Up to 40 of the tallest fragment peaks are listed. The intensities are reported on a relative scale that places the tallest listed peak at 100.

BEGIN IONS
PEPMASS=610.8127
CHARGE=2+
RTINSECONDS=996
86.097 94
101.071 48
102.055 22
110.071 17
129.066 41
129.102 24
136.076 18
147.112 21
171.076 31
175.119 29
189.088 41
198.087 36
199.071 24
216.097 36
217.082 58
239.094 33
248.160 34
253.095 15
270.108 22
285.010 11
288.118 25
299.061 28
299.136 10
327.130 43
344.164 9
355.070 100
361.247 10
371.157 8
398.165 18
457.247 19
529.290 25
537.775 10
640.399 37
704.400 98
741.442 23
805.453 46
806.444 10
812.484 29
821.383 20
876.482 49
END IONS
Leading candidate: GASEATPM(+15.99)VITK
Chance of being right: 99%
Mods: oxidation on M8
Elemental formula: C51H89N13O19S
Calculated mass: 1219.6118 Da
Precursor error: -0.8 ppm
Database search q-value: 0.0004
Measured neutral mass: 1219.611 Da
Stretches of unproven order: G1-A2, P7-V9
Fragment assignments: y1 147.112, y2 248.160, y3 361.247, y6 704.400, y7 805.453, y8 876.482, b2 129.066, b3 216.097, y1-H2O 129.102, y6-CH4SO 640.399, y8-CH4SO 812.484, y10-H2O^2+ 537.775, b3-H2O 198.087, b4-H2O 327.130, b5-H2O 398.165, a2 101.071, int(SE-CO) 189.088, int(SE-H2O) 199.071, int(SE) 217.082, int(ASE-H2O) 270.108, int(ASE) 288.118, int(PM(+15.99)V) 344.164, int(PM(+15.99)VI) 457.247, L/I immonium 86.097, E immonium 102.055

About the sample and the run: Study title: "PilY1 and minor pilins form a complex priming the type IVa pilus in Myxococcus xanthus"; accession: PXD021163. Organism: Myxococcus xanthus DK 1622. Proteolysis was carried out with trypsin. Spectra from Q Exactive.